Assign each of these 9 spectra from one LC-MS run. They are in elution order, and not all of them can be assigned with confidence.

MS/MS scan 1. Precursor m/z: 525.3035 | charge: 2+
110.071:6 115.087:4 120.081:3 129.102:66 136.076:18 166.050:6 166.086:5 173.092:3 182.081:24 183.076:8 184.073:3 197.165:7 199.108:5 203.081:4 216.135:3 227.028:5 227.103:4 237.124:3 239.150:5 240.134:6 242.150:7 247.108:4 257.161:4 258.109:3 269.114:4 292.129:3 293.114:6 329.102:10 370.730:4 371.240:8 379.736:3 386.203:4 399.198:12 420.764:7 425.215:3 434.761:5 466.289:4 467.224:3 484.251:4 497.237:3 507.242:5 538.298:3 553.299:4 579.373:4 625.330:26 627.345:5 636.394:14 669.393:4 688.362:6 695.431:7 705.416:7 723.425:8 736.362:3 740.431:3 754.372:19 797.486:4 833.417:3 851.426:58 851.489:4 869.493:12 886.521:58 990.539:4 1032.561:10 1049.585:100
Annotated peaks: 136.076 is imm Y; 182.081 is y1; 434.761 is b8²⁺; 669.393 is b6; 797.486 is b7; 851.489 is b8-NH3
Possible peptides:
1. KLIQEGKAY, probability 50%

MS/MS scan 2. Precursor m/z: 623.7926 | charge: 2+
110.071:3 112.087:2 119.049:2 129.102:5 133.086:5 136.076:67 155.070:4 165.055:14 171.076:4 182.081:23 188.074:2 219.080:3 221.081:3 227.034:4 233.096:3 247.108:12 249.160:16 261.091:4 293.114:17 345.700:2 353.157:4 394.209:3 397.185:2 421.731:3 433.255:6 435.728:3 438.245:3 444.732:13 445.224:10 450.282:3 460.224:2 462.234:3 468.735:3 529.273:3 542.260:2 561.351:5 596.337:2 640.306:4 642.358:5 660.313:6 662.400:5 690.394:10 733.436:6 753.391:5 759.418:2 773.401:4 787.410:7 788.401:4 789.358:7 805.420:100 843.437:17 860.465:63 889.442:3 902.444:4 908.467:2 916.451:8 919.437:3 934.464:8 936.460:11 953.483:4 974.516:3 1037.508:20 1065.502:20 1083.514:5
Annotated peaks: 112.087 is imm R-NH3; 136.076 is imm Y; 182.081 is y1; 233.096 is ME-CO internal; 249.160 is a2; 261.091 is ME internal; 293.114 is y2-H2O; 345.700 is b5²⁺; 394.209 is b6-H2O²⁺; 433.255 is b3; 460.224 is b7-NH3²⁺; 468.735 is b7²⁺; 529.273 is RKED internal; 542.260 is y8²⁺; 561.351 is b4; 662.400 is a5; 690.394 is b5; 787.410 is b6-H2O; 805.420 is b6; 908.467 is a7; 919.437 is b7-NH3; 936.460 is b7; 1037.508 is a8; 1065.502 is b8; 1083.514 is y8
Possible peptides:
1. YLRKEDMEY, probability 99%
Chemical formula: C55H83N13O18S
Bonds covered: 7 of 8
Taxon: Homo sapiens

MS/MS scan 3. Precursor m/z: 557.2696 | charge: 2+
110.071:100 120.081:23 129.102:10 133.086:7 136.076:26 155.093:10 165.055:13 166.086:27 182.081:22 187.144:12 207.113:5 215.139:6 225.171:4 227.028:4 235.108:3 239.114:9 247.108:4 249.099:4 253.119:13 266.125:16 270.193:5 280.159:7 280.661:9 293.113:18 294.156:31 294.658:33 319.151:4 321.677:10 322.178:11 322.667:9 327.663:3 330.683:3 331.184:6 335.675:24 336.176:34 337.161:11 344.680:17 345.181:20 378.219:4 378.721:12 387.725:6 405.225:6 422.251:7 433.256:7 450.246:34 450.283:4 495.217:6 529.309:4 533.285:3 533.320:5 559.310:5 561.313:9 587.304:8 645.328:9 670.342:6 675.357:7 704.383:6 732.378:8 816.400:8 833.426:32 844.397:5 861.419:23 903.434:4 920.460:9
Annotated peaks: 120.081 is imm F; 136.076 is imm Y; 166.086 is y1; 235.108 is y2-H2O; 253.119 is y2; 270.193 is b2; 433.256 is b3; 533.320 is a4; 561.313 is b4; 675.357 is b5; 704.383 is a6; 732.378 is b6; 833.426 is a7; 844.397 is b7-NH3; 861.419 is b7
Possible peptides:
1. RIYQNGESF, probability 99%
Chemical formula: C49H72N14O16
Bonds covered: 7 of 8
Taxon: Homo sapiens

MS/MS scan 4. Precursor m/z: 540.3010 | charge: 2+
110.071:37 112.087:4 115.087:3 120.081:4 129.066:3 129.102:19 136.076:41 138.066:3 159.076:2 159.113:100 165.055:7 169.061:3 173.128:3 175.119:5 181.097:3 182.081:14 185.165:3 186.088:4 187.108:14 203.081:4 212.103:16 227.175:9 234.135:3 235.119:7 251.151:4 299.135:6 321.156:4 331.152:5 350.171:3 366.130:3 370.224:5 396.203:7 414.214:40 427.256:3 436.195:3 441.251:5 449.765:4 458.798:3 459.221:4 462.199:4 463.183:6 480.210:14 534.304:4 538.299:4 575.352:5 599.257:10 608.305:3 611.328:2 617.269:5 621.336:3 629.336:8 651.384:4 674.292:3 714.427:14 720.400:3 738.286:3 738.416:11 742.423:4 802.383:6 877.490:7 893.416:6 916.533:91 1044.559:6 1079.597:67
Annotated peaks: 112.087 is imm R-NH3; 136.076 is imm Y; 169.061 is b2-NH3; 182.081 is y1; 186.088 is b2; 321.156 is y2-NH3; 441.251 is b8-NH3²⁺; 449.765 is b8²⁺; 538.299 is y4; 611.328 is b6-H2O; 629.336 is b6; 651.384 is y5; 714.427 is a7; 720.400 is y6-H2O; 738.416 is y6; 742.423 is b7; 877.490 is y7-NH3; 1079.597 is parent
Possible peptides:
1. GQRSISLRY, probability 99%
Chemical formula: C46H78N16O14
Bonds covered: 7 of 8
Taxon: Homo sapiens
Probably mixed in: SVYLHPNSY (2+, m/z 540.26): 187.108 is b2; 350.171 is b3; 480.210 is y4; 617.269 is y5; 893.416 is y7

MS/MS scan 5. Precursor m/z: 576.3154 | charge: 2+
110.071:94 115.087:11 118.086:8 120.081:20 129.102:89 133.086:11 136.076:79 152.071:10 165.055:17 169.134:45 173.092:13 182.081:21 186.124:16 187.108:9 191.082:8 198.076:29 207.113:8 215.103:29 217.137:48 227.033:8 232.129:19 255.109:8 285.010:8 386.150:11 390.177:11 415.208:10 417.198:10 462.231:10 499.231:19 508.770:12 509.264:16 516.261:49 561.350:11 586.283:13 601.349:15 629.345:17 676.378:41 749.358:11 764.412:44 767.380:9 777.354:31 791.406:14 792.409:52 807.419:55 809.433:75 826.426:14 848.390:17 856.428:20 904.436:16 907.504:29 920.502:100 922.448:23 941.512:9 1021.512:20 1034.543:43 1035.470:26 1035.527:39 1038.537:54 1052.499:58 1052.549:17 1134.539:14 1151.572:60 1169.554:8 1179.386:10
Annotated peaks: 118.086 is y1; 136.076 is imm Y; 215.103 is y2-NH3; 217.137 is a2; 232.129 is y2; 499.231 is b4-NH3; 508.770 is b8-H2O²⁺; 509.264 is b8-NH3²⁺; 516.261 is b4; 561.350 is RIYK internal; 601.349 is a5; 629.345 is b5; 764.412 is a6; 792.409 is b6; 907.504 is y7; 920.502 is b7; 1021.512 is y8-NH3; 1034.543 is b8; 1038.537 is y8
Possible peptides:
1. IMDRIYKNV, probability 99%
Chemical formula: C51H86N14O14S
Bonds covered: 7 of 8

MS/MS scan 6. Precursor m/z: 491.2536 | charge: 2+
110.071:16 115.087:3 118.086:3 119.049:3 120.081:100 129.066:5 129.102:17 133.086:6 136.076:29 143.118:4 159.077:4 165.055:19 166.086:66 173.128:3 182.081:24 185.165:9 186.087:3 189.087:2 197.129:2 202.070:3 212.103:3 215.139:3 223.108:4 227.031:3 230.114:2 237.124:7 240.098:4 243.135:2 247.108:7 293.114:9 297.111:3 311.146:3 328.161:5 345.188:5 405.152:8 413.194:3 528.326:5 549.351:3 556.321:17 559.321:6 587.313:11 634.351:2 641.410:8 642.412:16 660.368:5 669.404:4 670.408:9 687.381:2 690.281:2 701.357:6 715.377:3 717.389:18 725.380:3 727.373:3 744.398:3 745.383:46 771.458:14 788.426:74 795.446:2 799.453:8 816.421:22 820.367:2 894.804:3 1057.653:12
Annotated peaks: 120.081 is imm F; 166.086 is y1; 189.087 is b2; 212.103 is TGA-H2O internal; 230.114 is TGA internal; 237.124 is y2; 328.161 is b3-NH3; 345.188 is b3; 559.321 is a5; 587.313 is b5; 717.389 is a7; 727.373 is b7-H2O; 745.383 is b7; 788.426 is a8; 816.421 is b8
Possible peptides:
1. STRLETGAF, probability 98%
Chemical formula: C42H68N12O15
Bonds covered: 5 of 8
Taxon: Homo sapiens

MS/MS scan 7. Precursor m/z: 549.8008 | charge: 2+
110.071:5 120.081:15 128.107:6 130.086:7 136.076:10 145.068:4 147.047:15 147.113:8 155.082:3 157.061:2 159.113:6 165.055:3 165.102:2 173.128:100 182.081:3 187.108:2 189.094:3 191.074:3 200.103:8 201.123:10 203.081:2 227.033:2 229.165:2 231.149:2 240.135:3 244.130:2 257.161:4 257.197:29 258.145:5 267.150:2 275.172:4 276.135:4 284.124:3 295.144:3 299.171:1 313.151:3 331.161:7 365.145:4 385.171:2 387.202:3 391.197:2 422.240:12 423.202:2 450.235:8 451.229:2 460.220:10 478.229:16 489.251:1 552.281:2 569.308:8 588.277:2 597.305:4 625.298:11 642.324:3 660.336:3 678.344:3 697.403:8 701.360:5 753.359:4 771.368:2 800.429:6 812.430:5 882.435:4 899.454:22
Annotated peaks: 136.076 is imm Y; 182.081 is y1; 200.103 is b2; 299.171 is b3; 588.277 is y4; 701.360 is y5; 800.429 is y6
Possible peptides:
1. AQVVLYRSY, probability 90%
Chemical formula: C51H79N13O14
Bonds covered: 5 of 8
Taxon: Homo sapiens
Probably mixed in: SISDKFFQK (2+, m/z 550.29): 147.113 is y1; 201.123 is b2; 275.172 is y2; 422.240 is y3; 569.308 is y4; 678.344 is b6; 697.403 is y5; 812.430 is y6

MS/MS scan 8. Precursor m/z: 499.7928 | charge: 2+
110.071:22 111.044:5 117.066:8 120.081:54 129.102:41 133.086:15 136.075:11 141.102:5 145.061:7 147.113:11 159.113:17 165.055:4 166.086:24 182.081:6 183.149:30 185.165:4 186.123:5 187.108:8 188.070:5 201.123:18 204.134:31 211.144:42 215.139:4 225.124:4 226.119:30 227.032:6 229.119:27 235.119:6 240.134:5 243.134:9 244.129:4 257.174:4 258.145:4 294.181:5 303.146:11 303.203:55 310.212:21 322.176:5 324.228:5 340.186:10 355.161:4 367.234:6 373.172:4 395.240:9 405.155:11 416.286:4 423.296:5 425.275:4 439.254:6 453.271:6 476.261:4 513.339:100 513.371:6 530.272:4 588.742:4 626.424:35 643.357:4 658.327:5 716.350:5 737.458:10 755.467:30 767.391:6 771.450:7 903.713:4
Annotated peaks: 117.066 is a2; 129.102 is y1-H2O; 145.061 is b2; 147.113 is y1; 186.123 is y2-H2O; 187.108 is y2-NH3; 204.134 is y2; 226.119 is b3-H2O; 244.129 is b3; 257.174 is y5²⁺; 303.203 is y3; 310.212 is PIV internal; 322.176 is ELP-H2O internal; 324.228 is LPI internal; 340.186 is ELP internal; 355.161 is b4-H2O; 367.234 is PIVG internal; 373.172 is b4; 416.286 is y4; 423.296 is LPIV internal; 439.254 is VELP internal; 453.271 is ELPI internal; 513.339 is y5; 626.424 is y6; 737.458 is y7-H2O; 755.467 is y7
Possible peptides:
1. GSVELPIVGK, probability 90%
2. VQKLGGLHF, probability 5%
Different peptides fit this precursor.
Chemical formula: C45H79N11O14
Bonds covered: 8 of 9

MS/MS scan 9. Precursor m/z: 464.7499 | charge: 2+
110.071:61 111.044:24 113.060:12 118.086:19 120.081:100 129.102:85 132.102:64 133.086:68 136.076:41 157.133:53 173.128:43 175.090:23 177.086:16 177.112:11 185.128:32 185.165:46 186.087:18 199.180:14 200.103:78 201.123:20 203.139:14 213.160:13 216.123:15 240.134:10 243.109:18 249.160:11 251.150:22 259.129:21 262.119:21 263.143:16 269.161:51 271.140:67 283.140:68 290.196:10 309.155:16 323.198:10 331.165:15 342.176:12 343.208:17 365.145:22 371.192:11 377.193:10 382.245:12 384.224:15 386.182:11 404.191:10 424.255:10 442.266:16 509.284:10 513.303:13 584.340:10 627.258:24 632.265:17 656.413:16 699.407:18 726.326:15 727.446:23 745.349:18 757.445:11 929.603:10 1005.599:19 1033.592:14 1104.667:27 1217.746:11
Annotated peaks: 132.102 is y1; 200.103 is b2; 263.143 is y2; 271.140 is b3; 384.224 is b4
Possible peptides:
1. AQALPGQML, probability 90%
Chemical formula: C40H69N11O12S
Bonds covered: 5 of 8
Taxon: Homo sapiens

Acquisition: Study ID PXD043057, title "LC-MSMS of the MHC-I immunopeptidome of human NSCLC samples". Species of origin: Homo sapiens. Recorded for this sample: material: lung tumor tissue; clinical group: non-small cell lung carcinoma; extract: MHC class I immunoprecipitation (W6/32), eluted peptides. No enzymatic digestion preceded the measurement of these peptides. Data acquired on orbitrap.